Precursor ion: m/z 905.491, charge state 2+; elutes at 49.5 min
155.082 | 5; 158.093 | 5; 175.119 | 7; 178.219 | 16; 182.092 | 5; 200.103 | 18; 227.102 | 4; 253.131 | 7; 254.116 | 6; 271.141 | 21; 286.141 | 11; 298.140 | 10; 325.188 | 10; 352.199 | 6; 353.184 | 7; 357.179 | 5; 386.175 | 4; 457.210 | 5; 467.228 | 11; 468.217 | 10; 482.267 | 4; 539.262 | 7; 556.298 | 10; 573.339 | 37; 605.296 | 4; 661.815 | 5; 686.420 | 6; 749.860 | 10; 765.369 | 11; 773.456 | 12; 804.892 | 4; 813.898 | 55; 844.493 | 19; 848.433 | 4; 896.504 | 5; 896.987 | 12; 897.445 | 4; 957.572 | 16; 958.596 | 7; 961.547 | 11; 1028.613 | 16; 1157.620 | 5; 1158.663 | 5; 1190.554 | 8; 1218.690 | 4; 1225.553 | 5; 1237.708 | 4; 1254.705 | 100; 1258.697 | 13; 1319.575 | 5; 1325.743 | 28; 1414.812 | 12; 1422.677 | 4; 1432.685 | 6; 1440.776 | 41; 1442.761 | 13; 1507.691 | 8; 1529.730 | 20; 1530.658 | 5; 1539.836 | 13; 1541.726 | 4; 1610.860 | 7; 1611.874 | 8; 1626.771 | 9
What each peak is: 158.093: y1-NH3; 175.119: y1; 182.092: b2-H2O; 200.103: b2; 227.102: int. PE; 253.131: b3-H2O; 254.116: b3-NH3; 271.141: b3; 286.141: int. AVD; 298.140: int. APE; 352.199: b4-H2O; 353.184: b4-NH3; 357.179: int. AAVD; 467.228: b5-H2O; 468.217: b5-NH3; 573.339: y5; 686.420: y6; 773.456: y7; 844.493: y8; 896.987: p-NH3^2; 957.572: y9; 1028.613: y10; 1254.705: y12; 1325.743: y13; 1440.776: y14; 1539.836: y15; 1610.860: y16; 1611.874: y16 iso1
Matches: {"QAAVDAPEALASIPSLTR": 0.99}
Chemical formula: C78H132N22O27
Protein: Uncharacterized protein (I4F81_005478, A0ACC3BZK3)
Measured neutral mass: 1808.967 Da
Residues whose order the peaks leave open: Q1-A2, P7-E8, P14-T17

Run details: Biological source: Pyropia haitanensis. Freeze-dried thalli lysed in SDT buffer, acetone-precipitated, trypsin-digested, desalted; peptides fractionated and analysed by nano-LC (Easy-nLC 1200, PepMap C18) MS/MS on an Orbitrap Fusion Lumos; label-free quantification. Enzyme used for proteolysis: trypsin. MS/MS on Orbitrap Fusion Lumos, fragmentation by HCD.